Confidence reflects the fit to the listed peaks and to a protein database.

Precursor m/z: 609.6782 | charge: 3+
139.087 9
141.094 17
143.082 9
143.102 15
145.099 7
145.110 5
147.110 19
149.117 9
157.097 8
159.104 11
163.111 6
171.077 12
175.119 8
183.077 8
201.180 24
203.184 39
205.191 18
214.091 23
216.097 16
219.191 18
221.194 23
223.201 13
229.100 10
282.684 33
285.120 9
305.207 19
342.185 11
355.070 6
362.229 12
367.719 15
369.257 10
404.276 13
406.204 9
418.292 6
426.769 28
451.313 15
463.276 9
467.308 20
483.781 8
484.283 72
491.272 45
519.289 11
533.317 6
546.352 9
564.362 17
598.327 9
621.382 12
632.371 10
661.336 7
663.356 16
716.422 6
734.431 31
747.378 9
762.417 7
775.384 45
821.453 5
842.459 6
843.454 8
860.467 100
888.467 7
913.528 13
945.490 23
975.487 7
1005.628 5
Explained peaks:
175.119: y1
406.204: y4
519.289: y5
632.371: y6
860.467: y8
975.487: y9
369.257: b1^2
426.769: b2^2
484.283: b3^2
598.327: b5^2
842.459: y8-H2O
843.454: y8-NH3
342.185: int. PML
Hits:
- (+304.21)-K(+304.21)DDPMLLSSGR - 99%
Chemical formula: C64[13C]14H135N21[15N]2O24S | Monoisotopic mass: 1826.0181 Da | Precursor mass error: -2.9 ppm | Bond coverage: 7 of 10 | Source protein: Protein-L-isoaspartate(D-aspartate) O-methyltransferase (PCMT1, P80895) | Position in protein: 125-135 | Organism: Sus scrofa | Observed mass: 1826.013 Da

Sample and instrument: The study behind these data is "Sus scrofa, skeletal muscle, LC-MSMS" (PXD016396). This one is from Sus scrofa domesticus. The sample: run type: fraction series; strain: Duroc x Landrace x Large White crossbred; material: longissimus dorsi skeletal muscle; multiplexed diets: control (1.31% lysine), lysine deficiency (0.83% lysine), lysine rescue, pooled reference; fraction: 12. Protease: trypsin. MS2 spectra: HCD, acquired on Orbitrap Fusion.